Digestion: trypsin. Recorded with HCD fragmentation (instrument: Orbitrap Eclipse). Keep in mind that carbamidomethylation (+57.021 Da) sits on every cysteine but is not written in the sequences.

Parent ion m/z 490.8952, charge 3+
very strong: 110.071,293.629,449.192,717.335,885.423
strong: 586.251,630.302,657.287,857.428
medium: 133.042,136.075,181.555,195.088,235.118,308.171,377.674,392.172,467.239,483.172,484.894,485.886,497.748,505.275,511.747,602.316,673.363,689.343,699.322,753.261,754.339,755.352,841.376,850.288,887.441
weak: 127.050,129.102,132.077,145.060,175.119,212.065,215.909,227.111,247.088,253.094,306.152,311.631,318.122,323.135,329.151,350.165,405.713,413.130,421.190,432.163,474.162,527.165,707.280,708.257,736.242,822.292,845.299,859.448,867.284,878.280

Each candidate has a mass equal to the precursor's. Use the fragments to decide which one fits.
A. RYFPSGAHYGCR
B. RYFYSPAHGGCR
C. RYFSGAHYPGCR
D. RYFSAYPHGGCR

Best fit: B

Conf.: confident
Annotated peaks: 110.07 [Imm-H], 133.04 [Imm-C(cam)], 136.08 [Imm-Y], 175.12 [y1], 195.09 [int(HG)], 293.63 [y5(2+)], 318.12 [y2-NH3], 329.15 [y6(2+)], 350.17 [b5-H2O(2+)], 377.67 [y7(2+)], 392.17 [y3], 421.19 [y8(2+)], 432.16 [y4-NH3], 449.19 [y4], 467.24 [b3], 484.89 [precursor-H2O(3+)], 511.75 [b8(2+)], 586.25 [y5], 630.30 [b4], 657.29 [y6], 689.34 [a5], 699.32 [b5-H2O], 717.34 [b5], 754.34 [y7], 841.38 [y8], 857.43 [a7], 885.42 [b7]